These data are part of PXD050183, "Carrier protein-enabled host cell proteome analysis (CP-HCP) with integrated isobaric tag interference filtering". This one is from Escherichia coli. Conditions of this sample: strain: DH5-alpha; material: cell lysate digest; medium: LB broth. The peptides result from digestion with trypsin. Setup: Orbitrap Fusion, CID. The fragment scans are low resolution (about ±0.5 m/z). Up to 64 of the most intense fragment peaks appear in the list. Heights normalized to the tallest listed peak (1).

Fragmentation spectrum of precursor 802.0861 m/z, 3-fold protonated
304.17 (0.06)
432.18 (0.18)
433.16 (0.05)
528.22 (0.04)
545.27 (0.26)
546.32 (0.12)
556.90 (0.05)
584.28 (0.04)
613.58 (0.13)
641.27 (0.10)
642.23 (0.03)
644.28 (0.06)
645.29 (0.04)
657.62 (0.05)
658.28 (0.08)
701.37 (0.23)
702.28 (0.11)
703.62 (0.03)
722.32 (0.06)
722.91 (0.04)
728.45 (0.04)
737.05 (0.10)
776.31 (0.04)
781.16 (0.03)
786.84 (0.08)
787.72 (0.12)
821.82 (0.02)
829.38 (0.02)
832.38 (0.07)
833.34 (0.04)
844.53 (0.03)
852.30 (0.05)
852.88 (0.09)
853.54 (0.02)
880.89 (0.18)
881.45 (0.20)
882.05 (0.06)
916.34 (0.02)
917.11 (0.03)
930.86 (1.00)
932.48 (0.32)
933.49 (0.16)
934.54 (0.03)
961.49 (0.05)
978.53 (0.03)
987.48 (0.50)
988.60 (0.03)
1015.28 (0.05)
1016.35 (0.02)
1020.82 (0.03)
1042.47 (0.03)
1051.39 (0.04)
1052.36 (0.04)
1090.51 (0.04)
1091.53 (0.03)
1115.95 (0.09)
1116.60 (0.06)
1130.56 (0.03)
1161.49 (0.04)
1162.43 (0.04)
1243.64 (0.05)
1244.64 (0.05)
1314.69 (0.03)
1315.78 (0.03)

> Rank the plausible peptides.
(+229.16)-PSAVGYQPTLAEEMGVLQER (99%)

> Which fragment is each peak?
304.17 [y2]; 432.18 [y3]; 433.16 [y3 isotope]; 528.22 [y4-17]; 545.27 [y4]; 546.32 [y4 isotope]; 584.28 [b4]; 613.58 [b10-18^2]; 641.27 [b5]; 642.23 [b5 isotope]; 644.28 [y5]; 658.28 [b11^2]; 701.37 [y6]; 702.28 [y6 isotope]; 722.32 [b12^2]; 737.05 [y13^2]; 786.84 [b13^2]; 832.38 [y7]; 833.34 [y7 isotope]; 852.88 [b14^2]; 880.89 [b15^2]; 930.86 [b16^2]; 932.48 [b7]; 933.49 [b7 isotope]; 961.49 [y8]; 987.48 [b17^2]; 1090.51 [y9]; 1091.53 [y9 isotope]; 1115.95 [b19^2]; 1130.56 [b9]; 1161.49 [y10]; 1162.43 [y10 isotope]; 1243.64 [b10]; 1244.64 [b10 isotope]; 1314.69 [b11]; 1315.78 [b11 isotope]

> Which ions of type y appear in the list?
y2, y3, y4, y5, y6, y7, y8, y9, y10 and y13.

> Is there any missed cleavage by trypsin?
None.